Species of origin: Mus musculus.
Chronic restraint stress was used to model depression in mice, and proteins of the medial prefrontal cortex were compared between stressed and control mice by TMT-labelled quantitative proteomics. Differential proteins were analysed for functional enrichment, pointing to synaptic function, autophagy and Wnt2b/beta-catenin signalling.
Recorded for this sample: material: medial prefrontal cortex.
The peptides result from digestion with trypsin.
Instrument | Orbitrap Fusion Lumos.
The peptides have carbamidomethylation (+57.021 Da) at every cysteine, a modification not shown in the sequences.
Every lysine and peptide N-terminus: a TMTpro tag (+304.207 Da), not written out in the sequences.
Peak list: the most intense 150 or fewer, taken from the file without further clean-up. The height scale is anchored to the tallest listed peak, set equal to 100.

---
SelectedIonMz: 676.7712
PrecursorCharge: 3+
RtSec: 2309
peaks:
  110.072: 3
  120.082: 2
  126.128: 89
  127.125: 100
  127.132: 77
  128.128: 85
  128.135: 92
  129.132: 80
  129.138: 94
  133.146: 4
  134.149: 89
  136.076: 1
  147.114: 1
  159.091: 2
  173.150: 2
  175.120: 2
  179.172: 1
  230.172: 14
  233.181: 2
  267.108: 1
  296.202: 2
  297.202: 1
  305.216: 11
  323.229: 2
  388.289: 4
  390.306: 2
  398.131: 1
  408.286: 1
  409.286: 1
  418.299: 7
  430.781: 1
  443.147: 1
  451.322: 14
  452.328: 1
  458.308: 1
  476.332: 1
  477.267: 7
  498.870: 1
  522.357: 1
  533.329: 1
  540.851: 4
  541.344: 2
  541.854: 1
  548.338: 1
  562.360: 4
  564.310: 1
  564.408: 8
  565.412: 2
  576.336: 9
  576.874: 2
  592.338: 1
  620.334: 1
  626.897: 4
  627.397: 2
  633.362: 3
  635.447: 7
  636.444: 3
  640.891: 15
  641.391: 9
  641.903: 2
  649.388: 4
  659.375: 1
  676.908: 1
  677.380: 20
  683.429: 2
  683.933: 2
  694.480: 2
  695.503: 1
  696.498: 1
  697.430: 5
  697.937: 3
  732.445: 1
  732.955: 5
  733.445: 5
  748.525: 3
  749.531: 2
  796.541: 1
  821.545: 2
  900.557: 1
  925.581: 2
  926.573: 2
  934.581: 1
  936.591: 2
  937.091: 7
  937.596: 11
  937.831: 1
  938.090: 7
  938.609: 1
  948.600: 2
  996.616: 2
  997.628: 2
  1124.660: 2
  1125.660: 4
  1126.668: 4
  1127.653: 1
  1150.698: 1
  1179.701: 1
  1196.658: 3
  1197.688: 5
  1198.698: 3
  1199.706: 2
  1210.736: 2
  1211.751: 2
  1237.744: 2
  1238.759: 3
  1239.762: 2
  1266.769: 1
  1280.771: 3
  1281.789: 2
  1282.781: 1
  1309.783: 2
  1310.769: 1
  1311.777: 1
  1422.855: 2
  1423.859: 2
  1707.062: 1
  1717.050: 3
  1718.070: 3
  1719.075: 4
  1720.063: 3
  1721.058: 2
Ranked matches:
- LKTEAEIALK (99%)
PTMs: only the fixed ones; Formula: C74[13C]21H165N15[15N]6O25; Calculated monoisotopic mass: 2027.2812 Da; Share of listed intensity explained: 77%; Cleavages seen: 7 of 9; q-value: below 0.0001; From protein: Plectin (Plec, Q9QXS1); Position in protein: 1993-2002; Precursor neutral mass: 2027.292 Da; Order not shown by the fragments: K2-T3, A5-E6
Marked peaks: 126.128 = reporter, 127.125 = reporter, 127.132 = reporter, 128.128 = reporter, 128.135 = reporter, 129.132 = reporter, 129.138 = reporter, 133.146 = reporter, 134.149 = reporter, 305.216 = intact tag, 390.306 = a1, 418.299 = b1, 430.781 = y5-NH3 2+, 451.322 = y1, 452.328 = y1 M+1, 476.332 = b3 2+, 540.851 = b4 2+, 564.408 = y2, 565.412 = y2 M+1, 635.447 = y3, 636.444 = y3 M+1, 640.891 = b6 2+, 641.391 = b6 2+ M+1, 697.430 = b7 2+, 697.937 = b7 2+ M+1, 732.955 = b8 2+, 748.525 = y4, 749.531 = y4 M+1, 948.600 = y6, 1280.771 = b6